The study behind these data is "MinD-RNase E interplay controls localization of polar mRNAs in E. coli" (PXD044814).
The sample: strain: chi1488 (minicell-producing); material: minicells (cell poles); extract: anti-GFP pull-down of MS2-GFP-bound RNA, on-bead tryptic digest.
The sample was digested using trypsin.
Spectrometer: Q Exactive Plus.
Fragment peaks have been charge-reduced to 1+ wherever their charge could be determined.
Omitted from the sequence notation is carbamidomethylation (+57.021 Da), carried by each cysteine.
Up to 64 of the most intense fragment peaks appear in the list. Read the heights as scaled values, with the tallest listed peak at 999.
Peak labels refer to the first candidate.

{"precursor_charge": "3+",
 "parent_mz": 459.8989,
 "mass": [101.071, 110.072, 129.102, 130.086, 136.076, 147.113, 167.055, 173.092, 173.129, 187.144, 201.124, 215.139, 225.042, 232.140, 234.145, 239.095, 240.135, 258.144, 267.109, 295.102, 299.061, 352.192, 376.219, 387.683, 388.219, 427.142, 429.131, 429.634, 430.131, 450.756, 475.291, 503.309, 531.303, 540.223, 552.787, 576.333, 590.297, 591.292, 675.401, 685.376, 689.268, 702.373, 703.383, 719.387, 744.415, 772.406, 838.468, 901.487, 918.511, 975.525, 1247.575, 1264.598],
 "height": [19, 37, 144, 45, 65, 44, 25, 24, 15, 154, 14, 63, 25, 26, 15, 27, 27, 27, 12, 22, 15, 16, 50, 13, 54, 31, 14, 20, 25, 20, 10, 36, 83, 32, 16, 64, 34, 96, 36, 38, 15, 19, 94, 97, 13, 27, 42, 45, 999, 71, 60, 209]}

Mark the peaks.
{"y_1+": 147.113, "y_3+": 376.219, "y_4+": 475.291, "y_5+": 576.333, "y_6+": 675.401, "y_7+": 838.468, "y_8+": 975.525, "y_9++": 552.787, "y_10+": 1264.598, "b_4+": 540.223, "y_1-H2O+": 129.102, "y_1-NH3+": 130.086, "y_2-NH3+": 258.144, "y_10-NH3+": 1247.575, "internal-CEH": 427.142, "Q immonium": 101.071, "H immonium": 110.072, "Y immonium": 136.076}

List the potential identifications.
ICEHYVTVTQK (high)

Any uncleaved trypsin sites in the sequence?
No missed cleavages.

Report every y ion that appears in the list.
y1, y3, y4, y5, y6, y7, y8, y9 and y10.